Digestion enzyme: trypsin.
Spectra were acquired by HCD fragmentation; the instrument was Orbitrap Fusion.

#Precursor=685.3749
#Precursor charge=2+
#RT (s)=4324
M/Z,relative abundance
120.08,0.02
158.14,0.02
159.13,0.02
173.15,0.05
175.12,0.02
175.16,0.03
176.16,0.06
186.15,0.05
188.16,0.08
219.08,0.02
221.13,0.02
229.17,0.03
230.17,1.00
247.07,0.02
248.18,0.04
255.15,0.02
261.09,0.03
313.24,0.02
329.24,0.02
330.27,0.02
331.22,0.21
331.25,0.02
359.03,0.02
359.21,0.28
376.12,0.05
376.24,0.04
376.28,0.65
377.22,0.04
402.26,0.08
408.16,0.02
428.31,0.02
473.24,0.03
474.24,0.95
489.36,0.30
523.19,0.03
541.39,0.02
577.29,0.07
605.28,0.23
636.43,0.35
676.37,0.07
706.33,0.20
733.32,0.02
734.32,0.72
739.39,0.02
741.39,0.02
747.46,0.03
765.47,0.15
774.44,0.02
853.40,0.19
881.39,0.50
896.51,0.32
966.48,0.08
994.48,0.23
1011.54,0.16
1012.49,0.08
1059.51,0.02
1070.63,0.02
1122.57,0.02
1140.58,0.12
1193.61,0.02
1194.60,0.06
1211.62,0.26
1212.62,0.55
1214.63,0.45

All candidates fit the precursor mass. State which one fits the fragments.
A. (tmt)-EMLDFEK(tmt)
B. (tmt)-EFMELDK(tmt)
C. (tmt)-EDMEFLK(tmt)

Answer: C
Matches (b and y ions) = 4 for A, 4 for B and 12 for C.

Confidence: 99%
Assignments: 230.17 whole tag, 474.24 b2, 734.32 b4, 376.28 y1, 881.39 b5, 636.43 y3, 896.51 y5, 489.36 y2, 359.21 b1, 994.48 b6, 605.28 b3, 331.22 a1, 706.33 a4, 853.40 a5, 1011.54 y6, 765.47 y4, 966.48 a6, 676.37 precursor-H2O++, 577.29 a3, 376.12 int(DME), 747.46 y4-H2O, 523.19 int(DMEF), 261.09 int(ME), 408.16 int(MEF), 247.07 int(DM), 120.08 Imm-F, 219.08 int(DM-CO)